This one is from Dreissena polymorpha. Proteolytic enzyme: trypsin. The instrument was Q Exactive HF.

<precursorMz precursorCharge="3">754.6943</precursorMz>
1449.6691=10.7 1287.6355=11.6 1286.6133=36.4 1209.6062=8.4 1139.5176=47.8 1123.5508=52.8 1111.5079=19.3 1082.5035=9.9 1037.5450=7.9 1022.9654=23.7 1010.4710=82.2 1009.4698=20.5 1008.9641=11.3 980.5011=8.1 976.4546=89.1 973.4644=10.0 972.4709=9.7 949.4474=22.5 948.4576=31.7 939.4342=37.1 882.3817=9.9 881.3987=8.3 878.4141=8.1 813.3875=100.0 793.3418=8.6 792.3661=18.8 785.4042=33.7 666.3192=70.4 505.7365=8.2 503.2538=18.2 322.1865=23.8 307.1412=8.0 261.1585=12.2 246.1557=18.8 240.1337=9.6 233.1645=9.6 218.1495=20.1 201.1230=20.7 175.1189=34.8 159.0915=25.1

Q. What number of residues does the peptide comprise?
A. The peptide has 18 residues.

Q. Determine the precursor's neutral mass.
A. By the relation M = (m/z − 1.00728) × 3, M is 2261.061 Da.

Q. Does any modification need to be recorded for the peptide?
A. Yes, the peptide bears carbamidomethylation on C13.

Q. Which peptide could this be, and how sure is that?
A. RSTSAYFYYLAFC[Carbamidomethyl]REEAK [near certain]

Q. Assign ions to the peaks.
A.
201.1230 y(2)-NH3
218.1495 y(2)
503.2538 b(5)
505.7365 y(8)(2+)
666.3192 b(6)
792.3661 y(6)
813.3875 b(7)
939.4342 y(7)
948.4576 a(8)
949.4474 b(15)-H2O(2+)
976.4546 b(8)
1010.4710 y(8)
1022.9654 b(16)(2+)
1123.5508 y(9)
1139.5176 b(9)
1286.6133 y(10)
1449.6691 y(11)

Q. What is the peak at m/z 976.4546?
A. Identity of m/z 976.4546: b(8) - the first 8 residues (RSTSAYFY), charge 1+.

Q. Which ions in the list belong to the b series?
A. b5, b6, b7, b8, b9 and b16.

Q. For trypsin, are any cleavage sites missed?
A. 2 missed: after R1 and R14.

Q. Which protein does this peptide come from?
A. HMG box domain-containing protein (DPMN_122294, A0A9D4JQ96), residues 23 to 40 (not unique: other genes encoding it, 1).